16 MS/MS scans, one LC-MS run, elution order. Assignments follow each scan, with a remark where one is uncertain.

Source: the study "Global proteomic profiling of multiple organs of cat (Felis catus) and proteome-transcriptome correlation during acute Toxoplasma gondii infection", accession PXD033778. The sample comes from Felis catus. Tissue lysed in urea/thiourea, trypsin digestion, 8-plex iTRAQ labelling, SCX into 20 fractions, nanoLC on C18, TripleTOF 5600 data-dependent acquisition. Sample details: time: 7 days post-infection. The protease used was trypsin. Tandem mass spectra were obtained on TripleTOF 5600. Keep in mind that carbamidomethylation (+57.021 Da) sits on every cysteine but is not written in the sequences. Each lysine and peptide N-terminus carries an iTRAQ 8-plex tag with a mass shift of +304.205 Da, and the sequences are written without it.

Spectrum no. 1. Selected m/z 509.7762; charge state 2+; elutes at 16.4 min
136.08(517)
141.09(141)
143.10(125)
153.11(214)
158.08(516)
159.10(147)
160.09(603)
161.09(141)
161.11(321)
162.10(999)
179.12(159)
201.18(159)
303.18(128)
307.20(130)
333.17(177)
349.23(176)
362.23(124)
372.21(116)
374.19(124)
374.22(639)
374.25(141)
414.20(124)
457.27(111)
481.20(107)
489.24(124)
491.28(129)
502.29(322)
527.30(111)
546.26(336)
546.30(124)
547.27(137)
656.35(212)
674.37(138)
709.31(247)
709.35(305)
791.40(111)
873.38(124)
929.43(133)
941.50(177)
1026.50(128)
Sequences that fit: unknown

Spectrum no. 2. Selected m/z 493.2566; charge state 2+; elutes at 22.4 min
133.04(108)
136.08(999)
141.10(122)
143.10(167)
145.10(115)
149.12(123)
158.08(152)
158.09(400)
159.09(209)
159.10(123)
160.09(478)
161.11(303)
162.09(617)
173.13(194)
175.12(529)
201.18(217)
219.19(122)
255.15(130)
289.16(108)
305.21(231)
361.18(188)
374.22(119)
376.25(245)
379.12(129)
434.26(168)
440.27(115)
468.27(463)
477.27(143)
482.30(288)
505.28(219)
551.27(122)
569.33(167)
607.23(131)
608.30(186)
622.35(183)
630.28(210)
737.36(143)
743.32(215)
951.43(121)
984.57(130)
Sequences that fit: no peptide assigned

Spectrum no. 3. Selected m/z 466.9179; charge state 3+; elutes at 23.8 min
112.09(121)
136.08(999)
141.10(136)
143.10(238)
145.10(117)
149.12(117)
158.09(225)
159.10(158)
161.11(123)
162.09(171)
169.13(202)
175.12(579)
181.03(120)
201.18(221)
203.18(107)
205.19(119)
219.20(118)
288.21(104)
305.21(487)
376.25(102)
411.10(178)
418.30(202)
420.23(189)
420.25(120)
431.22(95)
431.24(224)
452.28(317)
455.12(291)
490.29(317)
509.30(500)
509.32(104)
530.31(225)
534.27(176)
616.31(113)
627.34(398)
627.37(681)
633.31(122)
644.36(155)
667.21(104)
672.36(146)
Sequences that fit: no reliable match

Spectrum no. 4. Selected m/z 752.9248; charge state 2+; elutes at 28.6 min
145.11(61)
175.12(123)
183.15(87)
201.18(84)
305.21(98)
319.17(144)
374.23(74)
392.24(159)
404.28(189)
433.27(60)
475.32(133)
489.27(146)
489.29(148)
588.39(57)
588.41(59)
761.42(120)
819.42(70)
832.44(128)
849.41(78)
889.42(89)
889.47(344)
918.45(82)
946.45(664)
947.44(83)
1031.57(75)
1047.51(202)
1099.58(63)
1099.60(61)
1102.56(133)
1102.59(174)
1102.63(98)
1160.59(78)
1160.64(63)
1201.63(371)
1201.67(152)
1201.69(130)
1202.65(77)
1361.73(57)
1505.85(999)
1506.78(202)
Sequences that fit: no peptide assigned

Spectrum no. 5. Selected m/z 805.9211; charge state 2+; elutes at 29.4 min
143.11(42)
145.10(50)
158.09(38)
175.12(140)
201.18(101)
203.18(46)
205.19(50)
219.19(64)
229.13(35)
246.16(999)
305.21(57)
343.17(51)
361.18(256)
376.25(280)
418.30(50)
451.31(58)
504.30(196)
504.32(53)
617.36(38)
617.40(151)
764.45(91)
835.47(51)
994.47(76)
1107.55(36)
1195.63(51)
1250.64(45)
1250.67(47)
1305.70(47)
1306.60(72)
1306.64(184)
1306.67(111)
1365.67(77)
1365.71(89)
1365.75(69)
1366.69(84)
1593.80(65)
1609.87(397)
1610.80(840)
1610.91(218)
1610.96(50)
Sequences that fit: no confident match

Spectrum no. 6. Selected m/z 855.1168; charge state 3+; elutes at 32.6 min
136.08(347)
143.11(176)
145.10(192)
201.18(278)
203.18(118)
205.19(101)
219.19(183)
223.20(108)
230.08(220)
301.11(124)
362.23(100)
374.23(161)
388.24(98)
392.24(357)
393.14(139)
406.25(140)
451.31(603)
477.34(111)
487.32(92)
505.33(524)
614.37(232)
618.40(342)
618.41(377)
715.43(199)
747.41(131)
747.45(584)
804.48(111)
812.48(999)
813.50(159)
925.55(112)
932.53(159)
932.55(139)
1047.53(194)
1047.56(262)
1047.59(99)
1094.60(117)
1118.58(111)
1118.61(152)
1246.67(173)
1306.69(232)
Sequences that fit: none found

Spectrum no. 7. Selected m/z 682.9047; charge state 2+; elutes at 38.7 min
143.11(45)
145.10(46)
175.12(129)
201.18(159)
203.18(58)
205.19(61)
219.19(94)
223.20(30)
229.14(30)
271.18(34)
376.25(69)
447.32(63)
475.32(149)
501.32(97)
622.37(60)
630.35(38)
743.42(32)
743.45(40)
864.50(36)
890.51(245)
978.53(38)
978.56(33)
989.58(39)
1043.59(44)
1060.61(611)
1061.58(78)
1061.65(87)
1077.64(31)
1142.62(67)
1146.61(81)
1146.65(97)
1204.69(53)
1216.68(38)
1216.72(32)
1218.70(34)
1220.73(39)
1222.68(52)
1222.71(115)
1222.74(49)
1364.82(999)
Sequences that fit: no peptide assigned

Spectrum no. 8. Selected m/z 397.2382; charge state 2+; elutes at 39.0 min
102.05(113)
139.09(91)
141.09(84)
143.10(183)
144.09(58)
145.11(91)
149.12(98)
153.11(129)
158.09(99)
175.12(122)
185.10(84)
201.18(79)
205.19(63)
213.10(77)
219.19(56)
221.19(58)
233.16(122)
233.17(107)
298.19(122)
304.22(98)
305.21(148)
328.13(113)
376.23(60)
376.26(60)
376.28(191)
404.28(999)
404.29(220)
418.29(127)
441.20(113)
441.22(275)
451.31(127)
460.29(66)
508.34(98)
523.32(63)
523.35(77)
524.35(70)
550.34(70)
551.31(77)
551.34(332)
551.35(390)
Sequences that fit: no reliable match

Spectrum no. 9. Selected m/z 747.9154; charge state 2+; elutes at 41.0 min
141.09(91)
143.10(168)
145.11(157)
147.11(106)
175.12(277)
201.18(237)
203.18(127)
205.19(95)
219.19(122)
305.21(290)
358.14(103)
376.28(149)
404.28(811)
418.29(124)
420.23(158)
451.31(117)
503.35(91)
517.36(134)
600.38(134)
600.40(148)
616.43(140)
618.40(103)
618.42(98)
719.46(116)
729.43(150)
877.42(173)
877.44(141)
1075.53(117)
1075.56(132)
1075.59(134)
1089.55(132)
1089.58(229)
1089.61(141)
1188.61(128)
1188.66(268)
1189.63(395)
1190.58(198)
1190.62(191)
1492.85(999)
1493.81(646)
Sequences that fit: unidentified

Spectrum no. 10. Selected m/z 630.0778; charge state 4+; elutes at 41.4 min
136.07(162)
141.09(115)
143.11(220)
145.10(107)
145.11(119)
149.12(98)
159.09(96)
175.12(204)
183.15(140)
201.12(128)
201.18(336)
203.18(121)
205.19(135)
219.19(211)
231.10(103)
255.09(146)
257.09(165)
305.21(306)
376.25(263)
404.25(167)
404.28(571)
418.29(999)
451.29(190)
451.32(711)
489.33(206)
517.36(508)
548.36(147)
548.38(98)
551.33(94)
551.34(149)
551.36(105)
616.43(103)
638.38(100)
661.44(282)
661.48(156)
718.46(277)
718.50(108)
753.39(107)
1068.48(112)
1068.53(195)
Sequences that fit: none found

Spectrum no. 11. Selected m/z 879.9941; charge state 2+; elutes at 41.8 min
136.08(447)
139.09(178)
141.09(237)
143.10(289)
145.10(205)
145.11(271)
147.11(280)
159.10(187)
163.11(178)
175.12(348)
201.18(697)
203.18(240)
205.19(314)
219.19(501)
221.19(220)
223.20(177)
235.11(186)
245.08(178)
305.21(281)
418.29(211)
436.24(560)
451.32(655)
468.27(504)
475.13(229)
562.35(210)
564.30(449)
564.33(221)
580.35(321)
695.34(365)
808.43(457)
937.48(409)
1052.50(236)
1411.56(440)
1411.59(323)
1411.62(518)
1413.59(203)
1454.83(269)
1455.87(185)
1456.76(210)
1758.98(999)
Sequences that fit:
1. YIQFQTTVLSVR: 0.30
2. MTVHRLNVELSR: 0.25
3. other: 0.45
Fragment matches under the best match:
175.12 y1
468.27 b1
136.08 immonium Y

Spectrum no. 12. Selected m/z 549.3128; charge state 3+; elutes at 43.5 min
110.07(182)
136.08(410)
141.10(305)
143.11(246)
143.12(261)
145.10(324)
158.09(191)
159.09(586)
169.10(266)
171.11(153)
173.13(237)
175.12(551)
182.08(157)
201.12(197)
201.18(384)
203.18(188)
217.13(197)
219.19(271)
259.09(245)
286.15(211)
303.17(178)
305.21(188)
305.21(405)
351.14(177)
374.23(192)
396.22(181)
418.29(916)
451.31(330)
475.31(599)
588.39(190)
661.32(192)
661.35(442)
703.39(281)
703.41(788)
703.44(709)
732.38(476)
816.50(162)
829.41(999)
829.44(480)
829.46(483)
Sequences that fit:
1. IGLDLPALNMQR as its M+1 isotope: 0.90
Mods: only the fixed ones
Matched intensity: 41%
Fragment matches:
175.12 y1
303.17 y2
661.35 y5
732.38 y6
829.44 y7
418.29 b1
475.31 b2
588.39 b3
703.41 b4
816.50 b5
158.09 y1-17
286.15 y2-17
396.22 internal PALN
305.21 intact tag

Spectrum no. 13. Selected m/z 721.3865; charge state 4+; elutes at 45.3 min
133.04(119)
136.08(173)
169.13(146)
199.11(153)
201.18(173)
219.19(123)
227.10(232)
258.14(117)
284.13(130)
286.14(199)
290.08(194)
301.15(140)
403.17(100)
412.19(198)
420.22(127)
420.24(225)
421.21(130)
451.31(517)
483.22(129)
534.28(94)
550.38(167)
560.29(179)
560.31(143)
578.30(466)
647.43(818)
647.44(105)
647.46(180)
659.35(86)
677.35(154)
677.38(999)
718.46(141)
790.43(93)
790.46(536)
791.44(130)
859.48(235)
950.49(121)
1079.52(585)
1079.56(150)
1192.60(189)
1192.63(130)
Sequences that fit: no confident match

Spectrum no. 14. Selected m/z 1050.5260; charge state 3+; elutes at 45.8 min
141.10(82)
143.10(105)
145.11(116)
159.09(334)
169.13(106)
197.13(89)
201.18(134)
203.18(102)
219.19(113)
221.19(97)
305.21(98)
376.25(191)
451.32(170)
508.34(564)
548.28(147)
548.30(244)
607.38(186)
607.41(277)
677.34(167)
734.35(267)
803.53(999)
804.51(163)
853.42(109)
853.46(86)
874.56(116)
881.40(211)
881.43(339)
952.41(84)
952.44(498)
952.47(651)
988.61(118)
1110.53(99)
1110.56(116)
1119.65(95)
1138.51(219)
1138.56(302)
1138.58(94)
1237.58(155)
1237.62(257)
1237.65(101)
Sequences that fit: no peptide assigned

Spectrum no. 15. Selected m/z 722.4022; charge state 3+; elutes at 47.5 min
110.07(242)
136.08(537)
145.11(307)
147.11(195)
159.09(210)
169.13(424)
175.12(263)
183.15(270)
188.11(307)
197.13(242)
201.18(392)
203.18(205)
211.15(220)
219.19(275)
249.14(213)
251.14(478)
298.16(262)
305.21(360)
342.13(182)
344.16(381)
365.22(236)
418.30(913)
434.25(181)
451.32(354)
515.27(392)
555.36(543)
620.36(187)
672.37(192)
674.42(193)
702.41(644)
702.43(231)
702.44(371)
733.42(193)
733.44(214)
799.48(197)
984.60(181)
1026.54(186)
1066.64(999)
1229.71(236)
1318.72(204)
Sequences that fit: none found

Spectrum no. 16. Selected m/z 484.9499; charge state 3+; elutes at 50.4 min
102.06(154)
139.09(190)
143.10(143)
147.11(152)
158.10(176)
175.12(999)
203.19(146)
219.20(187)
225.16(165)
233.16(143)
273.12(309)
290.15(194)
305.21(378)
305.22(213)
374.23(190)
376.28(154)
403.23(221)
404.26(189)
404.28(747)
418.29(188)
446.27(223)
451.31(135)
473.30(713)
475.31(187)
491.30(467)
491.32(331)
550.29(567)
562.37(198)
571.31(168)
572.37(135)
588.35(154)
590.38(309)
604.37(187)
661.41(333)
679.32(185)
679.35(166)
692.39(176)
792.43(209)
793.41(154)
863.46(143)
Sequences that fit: none found